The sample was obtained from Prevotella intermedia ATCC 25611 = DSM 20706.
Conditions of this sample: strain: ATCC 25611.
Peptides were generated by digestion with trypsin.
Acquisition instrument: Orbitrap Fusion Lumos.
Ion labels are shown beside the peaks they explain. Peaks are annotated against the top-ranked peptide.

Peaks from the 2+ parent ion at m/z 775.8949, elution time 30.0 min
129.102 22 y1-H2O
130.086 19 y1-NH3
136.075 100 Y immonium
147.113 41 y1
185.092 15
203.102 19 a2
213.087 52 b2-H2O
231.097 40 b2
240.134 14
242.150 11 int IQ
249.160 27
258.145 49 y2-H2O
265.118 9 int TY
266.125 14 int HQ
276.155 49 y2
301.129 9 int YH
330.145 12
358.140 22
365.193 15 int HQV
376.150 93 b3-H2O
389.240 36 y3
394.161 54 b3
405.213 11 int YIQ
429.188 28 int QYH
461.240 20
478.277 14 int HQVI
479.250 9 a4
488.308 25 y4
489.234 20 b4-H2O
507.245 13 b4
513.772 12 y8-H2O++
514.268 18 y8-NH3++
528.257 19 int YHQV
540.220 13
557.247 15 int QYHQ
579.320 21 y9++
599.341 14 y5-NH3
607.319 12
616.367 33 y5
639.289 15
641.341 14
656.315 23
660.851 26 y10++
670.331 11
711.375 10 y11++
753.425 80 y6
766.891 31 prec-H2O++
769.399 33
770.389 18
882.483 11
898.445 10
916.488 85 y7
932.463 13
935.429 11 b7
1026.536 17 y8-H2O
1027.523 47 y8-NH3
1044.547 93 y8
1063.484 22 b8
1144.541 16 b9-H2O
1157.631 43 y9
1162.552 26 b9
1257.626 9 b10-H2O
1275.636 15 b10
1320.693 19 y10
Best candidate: ETYIQYHQVIEK, 0.99
Mods: none
Elemental formula: C71H107N17O22
Calculated mass: 1549.7777 Da
Precursor error: -1.6 ppm
Cleavages seen: 11 of 11
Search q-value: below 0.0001
Observed mass: 1549.775 Da
Order not shown by the fragments: none